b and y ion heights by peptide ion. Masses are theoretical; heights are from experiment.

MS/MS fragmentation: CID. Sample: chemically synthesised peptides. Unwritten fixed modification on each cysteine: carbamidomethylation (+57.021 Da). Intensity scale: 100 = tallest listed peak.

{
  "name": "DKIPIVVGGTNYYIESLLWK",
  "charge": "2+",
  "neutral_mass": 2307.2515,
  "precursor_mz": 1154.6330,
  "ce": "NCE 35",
  "ions": {"333.192": [2, "y2+"], "357.213": [6, "b3+"], "446.276": [5, "y3+"], "454.266": [1, "b4+"], "490.792": [1, "b10++"], "559.360": [3, "y4+"], "567.350": [6, "b5+"], "629.346": [1, "b12++"], "646.392": [11, "y5+"], "666.419": [15, "b6+"], "715.372": [1, "y11++"], "743.882": [1, "y12++"], "765.487": [27, "b7+"], "767.419": [2, "b14++"], "772.393": [1, "y13++"], "775.435": [7, "y6+"], "822.508": [8, "b8+"], "871.462": [6, "y15++"], "875.457": [4, "b16++"], "879.530": [5, "b9+"], "888.519": [8, "y7+"], "931.999": [3, "b17++"], "976.530": [100, "y17++"], "980.578": [6, "b10+"], "988.541": [7, "b18++"], "1033.072": [19, "y18++"], "1051.582": [11, "y8+"], "1081.580": [10, "b19++"], "1094.620": [5, "b11+"], "1097.120": [44, "y19++"], "1214.646": [9, "y9+"], "1257.684": [4, "b12+"], "1328.688": [10, "y10+"], "1420.747": [4, "b13+"], "1429.736": [7, "y11+"], "1486.758": [24, "y12+"], "1533.831": [4, "b14+"], "1543.779": [92, "y13+"], "1642.848": [45, "y14+"], "1662.874": [4, "b15+"], "1741.916": [15, "y15+"], "1749.906": [1, "b16+"], "1855.000": [3, "y16+"], "1862.990": [5, "b17+"], "1952.053": [34, "y17+"], "1976.074": [7, "b18+"]}
}

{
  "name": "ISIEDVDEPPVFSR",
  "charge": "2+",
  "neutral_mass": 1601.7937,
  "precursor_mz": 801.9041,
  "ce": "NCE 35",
  "ions": {"262.151": [2, "y2+"], "314.207": [1, "b3+"], "409.219": [16, "y3+"], "416.222": [1, "y7++"], "443.250": [2, "b4+"], "508.288": [1, "y4+"], "523.269": [1, "y9++"], "558.277": [4, "b5+"], "605.341": [4, "y5+"], "645.304": [1, "y11++"], "657.345": [7, "b6+"], "701.846": [5, "y12++"], "702.393": [100, "y6+"], "745.362": [1, "y13++"], "772.372": [11, "b7+"], "831.436": [18, "y7+"], "901.415": [22, "b8+"], "946.463": [47, "y8+"], "998.468": [1, "b9+"], "1045.531": [10, "y9+"], "1095.520": [1, "b10+"], "1160.558": [12, "y10+"], "1194.589": [14, "b11+"], "1289.601": [6, "y11+"], "1341.657": [3, "b12+"], "1402.685": [1, "y12+"], "1428.689": [1, "b13+"], "1489.717": [1, "y13+"]}
}

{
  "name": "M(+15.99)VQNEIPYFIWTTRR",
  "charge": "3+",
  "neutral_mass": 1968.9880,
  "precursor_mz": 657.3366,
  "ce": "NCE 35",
  "ions": {"247.111": [5, "b2+"], "267.161": [1, "y4++"], "331.220": [3, "y2+"], "360.201": [1, "y5++"], "375.170": [6, "b3+"], "416.743": [1, "y6++"], "432.268": [1, "y3+"], "489.213": [2, "b4+"], "490.277": [1, "y7++"], "533.315": [1, "y4+"], "618.255": [6, "b5+"], "620.335": [33, "y9++"], "676.877": [30, "y10++"], "719.395": [1, "y5+"], "731.339": [2, "b6+"], "741.399": [20, "y11++"], "798.420": [61, "y12++"], "828.392": [1, "b7+"], "832.479": [1, "y6+"], "862.449": [100, "y13++"], "911.984": [9, "y14++"], "979.547": [1, "y7+"], "991.455": [1, "b8+"], "1138.524": [1, "b9+"], "1239.663": [1, "y9+"], "1251.608": [1, "b10+"]}
}

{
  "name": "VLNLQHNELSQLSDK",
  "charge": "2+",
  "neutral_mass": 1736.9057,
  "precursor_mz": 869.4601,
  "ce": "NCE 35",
  "ions": {"262.140": [2, "y2+"], "327.203": [19, "b3+"], "349.172": [16, "y3+"], "410.227": [1, "b7++"], "440.287": [9, "b4+"], "462.256": [16, "y4+"], "474.749": [1, "b8++"], "517.262": [1, "y9++"], "531.291": [2, "b9++"], "568.345": [6, "b5+"], "574.807": [3, "b10++"], "585.791": [5, "y10++"], "590.314": [8, "y5+"], "638.836": [4, "b11++"], "677.346": [41, "y6+"], "695.378": [4, "b12++"], "705.404": [20, "b6+"], "706.362": [21, "y12++"], "738.894": [1, "b13++"], "763.384": [59, "y13++"], "790.430": [24, "y7+"], "796.407": [5, "b14++"], "819.447": [20, "b7+"], "819.926": [20, "y14++"], "919.473": [15, "y8+"], "948.490": [19, "b8+"], "1033.516": [56, "y9+"], "1061.574": [38, "b9+"], "1148.606": [9, "b10+"], "1170.575": [100, "y10+"], "1276.664": [16, "b11+"], "1298.634": [26, "y11+"], "1389.749": [23, "b12+"], "1411.718": [8, "y12+"], "1476.781": [6, "b13+"], "1525.760": [4, "y13+"], "1591.807": [15, "b14+"], "1638.845": [1, "y14+"]}
}

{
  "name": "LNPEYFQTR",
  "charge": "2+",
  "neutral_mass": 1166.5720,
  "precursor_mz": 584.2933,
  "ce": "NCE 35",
  "ions": {"175.119": [1, "y1+"], "228.134": [12, "b2+"], "276.150": [1, "y4++"], "276.167": [1, "y2+"], "325.187": [1, "b3+"], "404.225": [1, "y3+"], "422.203": [1, "y6++"], "454.230": [1, "b4+"], "470.730": [100, "y7++"], "527.751": [3, "y8++"], "551.294": [6, "y4+"], "617.293": [2, "b5+"], "714.357": [4, "y5+"], "764.361": [1, "b6+"], "843.400": [1, "y6+"], "892.420": [1, "b7+"], "940.452": [49, "y7+"], "993.468": [1, "b8+"], "1054.495": [1, "y8+"]}
}

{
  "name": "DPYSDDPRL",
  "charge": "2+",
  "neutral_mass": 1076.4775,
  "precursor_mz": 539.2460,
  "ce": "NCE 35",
  "ions": {"213.087": [3, "b2+"], "250.645": [1, "y4++"], "288.203": [3, "y2+"], "308.158": [1, "y5++"], "351.674": [1, "y6++"], "376.150": [13, "b3+"], "385.256": [100, "y3+"], "433.206": [15, "y7++"], "463.182": [8, "b4+"], "473.699": [2, "b8++"], "481.733": [10, "y8++"], "500.283": [4, "y4+"], "578.209": [5, "b5+"], "615.310": [12, "y5+"], "693.236": [89, "b6+"], "702.342": [26, "y6+"], "790.289": [3, "b7+"], "865.405": [7, "y7+"], "946.390": [1, "b8+"], "962.458": [1, "y8+"]}
}

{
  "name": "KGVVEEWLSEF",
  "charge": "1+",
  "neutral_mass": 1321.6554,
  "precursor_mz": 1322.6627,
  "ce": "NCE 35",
  "ions": {"382.161": [1, "y3+"], "384.261": [1, "b4+"], "495.245": [2, "y4+"], "513.303": [7, "b5+"], "642.346": [14, "b6+"], "681.324": [2, "y5+"], "810.367": [5, "y6+"], "828.425": [26, "b7+"], "939.409": [1, "y7+"], "941.509": [75, "b8+"], "1028.541": [35, "b9+"], "1038.478": [1, "y8+"], "1137.546": [1, "y9+"], "1157.584": [100, "b10+"], "1194.568": [2, "y10+"]}
}

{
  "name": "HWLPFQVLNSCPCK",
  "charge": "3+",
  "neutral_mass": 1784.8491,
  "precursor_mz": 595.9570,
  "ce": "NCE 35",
  "ions": {"219.118": [2, "b3++"], "267.645": [6, "b4++"], "282.617": [1, "y4++"], "307.143": [1, "y2+"], "324.146": [1, "b2+"], "326.133": [2, "y5++"], "341.179": [2, "b5++"], "383.155": [5, "y6++"], "404.196": [34, "y3+"], "405.208": [40, "b6++"], "437.230": [8, "b3+"], "439.697": [16, "y7++"], "454.742": [100, "b7++"], "489.231": [11, "y8++"], "511.285": [93, "b8++"], "534.282": [9, "b4+"], "553.260": [8, "y9++"], "564.227": [20, "y4+"], "568.306": [32, "b9++"], "611.822": [26, "b10++"], "651.259": [19, "y5+"], "681.351": [9, "b5+"], "691.837": [25, "b11++"], "740.364": [3, "b12++"], "765.302": [62, "y6+"], "809.409": [27, "b6+"], "820.379": [44, "b13++"], "824.902": [3, "y13++"], "878.386": [15, "y7+"], "908.478": [46, "b7+"], "977.454": [9, "y8+"], "1021.562": [4, "b8+"], "1105.513": [2, "y9+"], "1135.605": [1, "b9+"]}
}

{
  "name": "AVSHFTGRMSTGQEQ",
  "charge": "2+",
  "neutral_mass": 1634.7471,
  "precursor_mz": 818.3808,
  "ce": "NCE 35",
  "ions": {"258.145": [7, "b3+"], "276.119": [4, "y2+"], "395.204": [5, "b4+"], "404.178": [3, "y3+"], "461.199": [1, "y4+"], "494.245": [3, "b9++"], "497.225": [3, "y9++"], "542.272": [22, "b5+"], "547.748": [1, "y10++"], "562.247": [5, "y5+"], "588.285": [6, "b11++"], "616.796": [10, "b12++"], "643.320": [7, "b6+"], "649.279": [9, "y6+"], "689.812": [15, "y12++"], "700.341": [7, "b7+"], "733.328": [36, "y13++"], "745.346": [100, "b14++"], "780.319": [13, "y7+"], "782.862": [38, "y14++"], "856.442": [12, "b8+"], "936.420": [4, "y8+"], "987.483": [16, "b9+"], "993.442": [14, "y9+"], "1074.515": [15, "b10+"], "1094.490": [36, "y10+"], "1175.563": [10, "b11+"], "1232.584": [10, "b12+"], "1241.558": [24, "y11+"], "1360.643": [10, "b13+"], "1378.617": [1, "y12+"], "1465.649": [2, "y13+"]}
}

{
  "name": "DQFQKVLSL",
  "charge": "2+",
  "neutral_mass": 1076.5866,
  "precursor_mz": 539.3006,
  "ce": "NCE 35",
  "ions": {"219.134": [52, "y2+"], "244.093": [30, "b2+"], "280.194": [1, "y5++"], "324.161": [1, "b5++"], "332.218": [14, "y3+"], "344.224": [1, "y6++"], "373.695": [3, "b6++"], "391.161": [12, "b3+"], "417.758": [8, "y7++"], "430.237": [9, "b7++"], "431.286": [8, "y4+"], "473.753": [51, "b8++"], "481.787": [2, "y8++"], "519.220": [13, "b4+"], "559.381": [19, "y5+"], "647.315": [7, "b5+"], "687.440": [19, "y6+"], "746.383": [28, "b6+"], "834.508": [48, "y7+"], "859.467": [100, "b7+"], "946.499": [17, "b8+"]}
}

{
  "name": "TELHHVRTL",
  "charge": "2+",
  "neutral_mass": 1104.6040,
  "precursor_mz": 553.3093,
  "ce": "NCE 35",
  "ions": {"231.098": [13, "b2+"], "233.150": [1, "y2+"], "241.124": [1, "b4++"], "313.193": [9, "y5++"], "344.182": [3, "b3+"], "359.188": [1, "b6++"], "381.722": [54, "y6++"], "389.251": [34, "y3+"], "437.238": [29, "b7++"], "438.264": [67, "y7++"], "481.241": [32, "b4+"], "487.762": [10, "b8++"], "488.319": [52, "y4+"], "502.785": [5, "y8++"], "618.299": [19, "b5+"], "625.378": [100, "y5+"], "717.368": [19, "b6+"], "762.437": [30, "y6+"], "873.469": [3, "b7+"], "875.521": [10, "y7+"], "974.517": [1, "b8+"], "1004.564": [1, "y8+"]}
}

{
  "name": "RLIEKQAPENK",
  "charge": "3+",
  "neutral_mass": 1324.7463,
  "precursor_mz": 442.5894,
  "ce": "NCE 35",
  "ions": {"147.113": [4, "y1+"], "192.142": [1, "b3++"], "244.129": [29, "y4++"], "256.663": [1, "b4++"], "261.156": [41, "y2+"], "270.192": [3, "b2+"], "320.711": [4, "b5++"], "343.677": [6, "y6++"], "383.277": [20, "b3+"], "384.740": [23, "b6++"], "390.198": [5, "y3+"], "407.725": [14, "y7++"], "420.259": [43, "b7++"], "468.785": [13, "b8++"], "472.246": [3, "y8++"], "487.251": [59, "y4+"], "512.319": [54, "b4+"], "528.788": [2, "y9++"], "533.306": [100, "b9++"], "558.288": [52, "y5+"], "585.330": [2, "y10++"], "590.328": [27, "b10++"], "640.414": [70, "b5+"], "686.347": [13, "y6+"], "768.473": [2, "b6+"], "814.442": [1, "y7+"], "839.510": [2, "b7+"], "936.562": [1, "b8+"], "943.484": [1, "y8+"]}
}